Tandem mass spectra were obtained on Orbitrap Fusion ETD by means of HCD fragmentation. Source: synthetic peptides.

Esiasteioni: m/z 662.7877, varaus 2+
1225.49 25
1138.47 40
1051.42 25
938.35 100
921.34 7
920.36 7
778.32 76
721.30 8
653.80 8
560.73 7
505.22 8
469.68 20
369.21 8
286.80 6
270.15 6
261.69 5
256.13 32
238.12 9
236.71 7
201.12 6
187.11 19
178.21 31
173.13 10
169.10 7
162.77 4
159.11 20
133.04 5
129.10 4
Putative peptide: VSSLC[Carbamidomethyl]GTDNEDK
How sure: 99%
Runners-up: none
Modifications: carbamidomethylation on C5 | Precursor error: -0.3 ppm | Share of listed intensity explained: 85% | Bond coverage: 7 of 11 | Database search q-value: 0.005 | Measured neutral mass: 1323.561 Da | Termini: one end was not made by the enzyme
Labelled peaks: y1-H2O = 129.10, imm(C(cam)) = 133.04, a2 = 159.11, b2-H2O = 169.10, int. SL-CO = 173.13, b2 = 187.11, int. SL = 201.12, b3-H2O = 256.13, b4-H2O = 369.21, y8++ = 469.68, y4 = 505.22, y10-H2O++ = 560.73, y6 = 721.30, y7 = 778.32, y8-H2O = 920.36, y8-NH3 = 921.34, y8 = 938.35, y9 = 1051.42, y10 = 1138.47, y11 = 1225.49